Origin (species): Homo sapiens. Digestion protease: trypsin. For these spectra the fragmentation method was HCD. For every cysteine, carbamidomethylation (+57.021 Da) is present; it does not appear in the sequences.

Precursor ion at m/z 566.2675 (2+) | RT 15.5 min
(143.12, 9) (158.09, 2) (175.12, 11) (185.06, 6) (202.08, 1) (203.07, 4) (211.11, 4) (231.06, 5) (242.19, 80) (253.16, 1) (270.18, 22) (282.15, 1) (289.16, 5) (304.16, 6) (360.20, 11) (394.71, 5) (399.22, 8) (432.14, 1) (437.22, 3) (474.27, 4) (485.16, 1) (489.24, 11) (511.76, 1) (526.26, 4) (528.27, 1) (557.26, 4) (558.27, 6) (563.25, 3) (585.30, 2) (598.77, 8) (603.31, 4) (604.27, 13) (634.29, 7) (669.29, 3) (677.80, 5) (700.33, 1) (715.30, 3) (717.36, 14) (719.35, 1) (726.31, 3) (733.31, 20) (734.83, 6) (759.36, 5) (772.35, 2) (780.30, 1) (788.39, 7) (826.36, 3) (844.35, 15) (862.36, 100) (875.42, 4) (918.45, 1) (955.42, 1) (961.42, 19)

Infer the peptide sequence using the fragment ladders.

Precursor (2+) at m/z 566.2675: neutral mass 1130.520 Da.

Reading from the C-terminal end, the y series starts at water plus a proton (19.018):
y1 175.12: +156.10 = R
y? 289.16: +114.04 = a gap consistent with N, or G + G
y? 360.20: +71.04 = A
y? 489.24: +129.04 = E
y? 604.27: +115.03 = D
y? 733.31: +129.04 = E
y? 862.36: +129.05 = E
y? 961.42: +99.06 = V
Whole peptide (MH+) minus the last y ion: 170.11 = a gap that could be A + V, or G + L/I

Beginning at a proton (1.007), read the b ions from the N-terminus:
b2 270.18: +269.17 = a gap that could be L/I + R
b3 399.22: +129.04 = E
b4 528.27: +129.05 = E

Result: {170.11}VEEDEA{114.04}R, incomplete where a mass is shown.

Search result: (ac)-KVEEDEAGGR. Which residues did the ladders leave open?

170.11 = (ac)-K (calculated 170.106)
114.04 = GG (calculated 114.043)
The whole peptide comes to 1130.520 Da, against 1130.520 measured.

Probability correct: 98%
Interpreted peaks:
* 175.12 = y1
* 289.16 = y3
* 360.20 = y4
* 489.24 = y5
* 604.27 = y6
* 733.31 = y7
* 862.36 = y8
* 961.42 = y9
* 270.18 = b2
* 399.22 = b3
* 528.27 = b4
* 158.09 = y1-17
* 715.30 = y7-18
* 844.35 = y8-18
* 253.16 = b2-17
* 143.12 = a1
* 242.19 = a2
* 557.26 = prec-18^2+